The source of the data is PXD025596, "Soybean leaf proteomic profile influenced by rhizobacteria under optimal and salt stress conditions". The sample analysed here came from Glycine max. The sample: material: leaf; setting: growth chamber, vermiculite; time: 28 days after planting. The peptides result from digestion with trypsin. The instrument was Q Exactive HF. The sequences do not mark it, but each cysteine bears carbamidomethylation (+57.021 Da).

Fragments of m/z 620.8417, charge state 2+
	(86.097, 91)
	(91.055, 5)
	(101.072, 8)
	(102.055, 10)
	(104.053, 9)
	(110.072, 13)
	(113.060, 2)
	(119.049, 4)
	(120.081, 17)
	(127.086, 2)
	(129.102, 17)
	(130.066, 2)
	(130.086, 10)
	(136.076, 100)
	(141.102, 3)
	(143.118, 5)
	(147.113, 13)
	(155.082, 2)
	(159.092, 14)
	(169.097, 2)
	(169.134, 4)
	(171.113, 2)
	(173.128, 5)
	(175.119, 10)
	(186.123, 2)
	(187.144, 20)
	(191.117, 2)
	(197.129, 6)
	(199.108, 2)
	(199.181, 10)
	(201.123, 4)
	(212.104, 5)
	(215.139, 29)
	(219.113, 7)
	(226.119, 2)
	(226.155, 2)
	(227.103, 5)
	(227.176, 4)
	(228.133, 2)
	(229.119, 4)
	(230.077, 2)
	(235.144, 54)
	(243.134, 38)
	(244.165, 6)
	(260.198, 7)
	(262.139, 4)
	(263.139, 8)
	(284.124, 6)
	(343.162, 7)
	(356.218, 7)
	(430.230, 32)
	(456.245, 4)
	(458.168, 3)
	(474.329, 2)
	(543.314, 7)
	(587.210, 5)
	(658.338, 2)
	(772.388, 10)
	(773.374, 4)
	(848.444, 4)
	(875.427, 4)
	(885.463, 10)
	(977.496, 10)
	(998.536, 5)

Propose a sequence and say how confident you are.
1. IEIINDLPADK | 99%

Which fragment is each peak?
[(86.097, "imm(L/I)"), (102.055, "imm(E)"), (129.102, "y1-H2O"), (130.086, "y1-NH3"), (147.113, "y1"), (215.139, "a2"), (243.134, "b2"), (262.139, "y2"), (284.124, "internal-PAD"), (343.162, "internal-IND"), (356.218, "b3"), (430.230, "y4"), (456.245, "internal-IIND"), (543.314, "y5"), (658.338, "y6"), (772.388, "y7"), (885.463, "y8")]

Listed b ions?
b2 and b3.